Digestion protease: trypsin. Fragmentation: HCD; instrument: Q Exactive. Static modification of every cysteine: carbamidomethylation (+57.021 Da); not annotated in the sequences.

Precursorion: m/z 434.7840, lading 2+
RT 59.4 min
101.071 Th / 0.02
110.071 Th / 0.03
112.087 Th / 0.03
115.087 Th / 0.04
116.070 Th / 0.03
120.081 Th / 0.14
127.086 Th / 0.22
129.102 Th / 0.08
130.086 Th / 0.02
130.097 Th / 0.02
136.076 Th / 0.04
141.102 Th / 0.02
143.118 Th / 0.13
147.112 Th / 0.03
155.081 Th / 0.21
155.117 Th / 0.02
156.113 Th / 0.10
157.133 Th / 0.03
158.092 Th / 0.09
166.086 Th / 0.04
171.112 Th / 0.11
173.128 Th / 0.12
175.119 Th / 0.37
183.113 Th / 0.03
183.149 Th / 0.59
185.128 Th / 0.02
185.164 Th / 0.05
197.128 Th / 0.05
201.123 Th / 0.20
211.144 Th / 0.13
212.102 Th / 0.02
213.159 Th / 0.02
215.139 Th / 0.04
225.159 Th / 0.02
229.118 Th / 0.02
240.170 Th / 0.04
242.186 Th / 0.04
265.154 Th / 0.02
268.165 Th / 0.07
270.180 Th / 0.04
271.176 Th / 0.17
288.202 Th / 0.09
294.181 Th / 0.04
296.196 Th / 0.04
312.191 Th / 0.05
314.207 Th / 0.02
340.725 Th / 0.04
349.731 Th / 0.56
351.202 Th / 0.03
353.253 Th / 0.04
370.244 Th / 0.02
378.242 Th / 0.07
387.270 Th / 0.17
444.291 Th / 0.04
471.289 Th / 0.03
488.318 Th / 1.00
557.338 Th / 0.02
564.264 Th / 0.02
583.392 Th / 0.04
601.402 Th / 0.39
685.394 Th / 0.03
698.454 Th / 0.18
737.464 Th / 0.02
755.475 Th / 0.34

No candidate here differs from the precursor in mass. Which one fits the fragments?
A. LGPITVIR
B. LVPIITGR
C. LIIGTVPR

Which one? A, LGPITVIR.

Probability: 99%
Interpreted peaks: 488.318: y4; 183.149: int(PI-CO); 349.731: y6^2; 601.402: y5; 175.119: y1; 755.475: y7; 127.086: int(GP-CO); 155.081: int(GP); 201.123: int(TV); 698.454: y6; 271.176: y2-NH3; 387.270: y3; 143.118: a2; 211.144: int(PI); 173.128: int(TV-CO); 171.112: b2; 158.092: y1-NH3; 288.202: y2; 268.165: b3; 378.242: y7^2; 197.128: int(IT-H2O); 185.164: int(VI-CO); 312.191: int(PIT); 340.725: y6-H2O^2; 215.139: int(IT); 240.170: a3; 296.196: int(ITV-H2O); 294.181: int(PIT-H2O); 583.392: y5-H2O; 183.113: int(TV-H2O); 112.087: immonium R-NH3; 471.289: y4-NH3; 370.244: y3-NH3; 213.159: int(VI); 314.207: int(ITV); 737.464: y7-H2O